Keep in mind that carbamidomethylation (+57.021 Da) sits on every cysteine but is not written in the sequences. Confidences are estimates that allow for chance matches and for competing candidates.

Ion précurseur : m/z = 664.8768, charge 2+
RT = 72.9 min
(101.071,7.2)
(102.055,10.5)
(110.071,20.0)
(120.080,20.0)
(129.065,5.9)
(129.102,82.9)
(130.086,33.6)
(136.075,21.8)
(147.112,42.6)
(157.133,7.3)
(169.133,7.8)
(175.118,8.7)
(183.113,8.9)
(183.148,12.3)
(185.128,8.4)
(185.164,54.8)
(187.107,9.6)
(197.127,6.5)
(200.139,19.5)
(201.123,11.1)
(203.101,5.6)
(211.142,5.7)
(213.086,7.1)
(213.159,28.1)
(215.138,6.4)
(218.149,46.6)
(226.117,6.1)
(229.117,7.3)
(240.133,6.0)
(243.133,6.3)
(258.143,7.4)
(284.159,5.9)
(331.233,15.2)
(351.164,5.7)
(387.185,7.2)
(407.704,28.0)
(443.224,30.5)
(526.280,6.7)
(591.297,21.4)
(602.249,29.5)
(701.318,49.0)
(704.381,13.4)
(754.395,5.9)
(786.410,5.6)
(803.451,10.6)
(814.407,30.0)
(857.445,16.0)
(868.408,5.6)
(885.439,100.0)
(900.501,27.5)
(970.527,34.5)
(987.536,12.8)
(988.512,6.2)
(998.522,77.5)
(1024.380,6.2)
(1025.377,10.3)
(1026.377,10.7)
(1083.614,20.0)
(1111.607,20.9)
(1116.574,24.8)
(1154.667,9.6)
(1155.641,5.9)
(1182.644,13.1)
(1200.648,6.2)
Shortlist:
1. RNESDVIAIIAK | 99%
PTMs: none
Calculated monoisotopic mass: 1327.7460 Da
Error: -5.2 ppm
Share of listed intensity explained: 69%
Backbone bonds with an ion: 7 of 11
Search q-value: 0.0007
Order taken from the database: R1-D5
Explained peaks: 147.112 y1, 218.149 y2, 331.233 y3, 602.249 b5, 701.318 b6, 351.164 b6++, 814.407 b7, 407.704 b7++, 885.439 b8, 443.224 b8++, 998.522 b9, 1111.607 b10, 1182.644 b11, 129.102 y1-H2O, 130.086 y1-NH3, 200.139 y2-H2O, 201.123 y2-NH3, 868.408 b8-NH3, 786.410 a7, 857.445 a8, 970.527 a9, 1083.614 a10, 157.133 internal IA-CO, 185.128 internal IA, 185.164 internal VI-CO, 213.159 internal VI, 102.055 immonium E

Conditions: In terms of species, the sample is from Mytilus edulis. The sample: material: digestive gland mitochondria; extract: phosphoprotein enrichment; treatment: hypoxia-reoxygenation (10 min anoxia, 15 min reoxygenation). Digestion protease: trypsin. MS instrument: Q Exactive.